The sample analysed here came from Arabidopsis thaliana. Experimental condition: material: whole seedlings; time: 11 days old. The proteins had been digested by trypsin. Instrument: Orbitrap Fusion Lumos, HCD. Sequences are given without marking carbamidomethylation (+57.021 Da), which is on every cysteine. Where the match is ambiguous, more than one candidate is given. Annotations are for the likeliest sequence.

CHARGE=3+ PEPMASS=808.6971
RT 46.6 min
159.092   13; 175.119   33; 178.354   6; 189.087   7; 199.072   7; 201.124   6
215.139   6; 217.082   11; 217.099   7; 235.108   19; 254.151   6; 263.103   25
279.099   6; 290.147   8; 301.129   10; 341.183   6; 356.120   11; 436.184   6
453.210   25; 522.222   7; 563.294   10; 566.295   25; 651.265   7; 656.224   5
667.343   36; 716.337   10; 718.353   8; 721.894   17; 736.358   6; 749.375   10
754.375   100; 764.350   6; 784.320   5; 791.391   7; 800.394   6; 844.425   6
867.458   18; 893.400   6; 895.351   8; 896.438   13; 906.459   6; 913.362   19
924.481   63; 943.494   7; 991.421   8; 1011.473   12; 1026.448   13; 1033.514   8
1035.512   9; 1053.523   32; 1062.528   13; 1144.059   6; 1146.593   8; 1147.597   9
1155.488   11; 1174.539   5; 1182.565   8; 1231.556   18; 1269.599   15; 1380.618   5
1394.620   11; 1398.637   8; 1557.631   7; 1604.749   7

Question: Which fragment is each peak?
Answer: 175.119 = y1, 290.147 = y2, 453.210 = y3, 566.295 = y4, 667.343 = y5, 754.375 = y6, 867.458 = y7, 924.481 = y8, 1053.523 = y9, 1182.565 = y10, 1269.599 = y11, 1398.637 = y12, 263.103 = b2, 656.224 = b5, 784.320 = b6, 913.362 = b7, 1026.448 = b8, 1155.488 = b9, 1557.631 = b13, 436.184 = y3-NH3, 736.358 = y6-H2O, 1035.512 = y9-H2O, 895.351 = b7-H2O, 235.108 = a2, 189.087 = internal ST, 199.072 = internal ES-H2O, 201.124 = internal LS, 215.139 = internal TL, 217.082 = internal ES, 279.099 = internal DY, 522.222 = internal YDDK

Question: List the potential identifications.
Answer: FDYDDKEIESEEGLSTLYDR [0.99]

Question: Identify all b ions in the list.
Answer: b2, b5, b6, b7, b8, b9 and b13.

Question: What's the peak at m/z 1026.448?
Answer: m/z 1026.448 is assigned as b8, that is, the first 8 residues (FDYDDKEI), charge 1+.

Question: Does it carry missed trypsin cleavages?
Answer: The peptide has 1, after K6.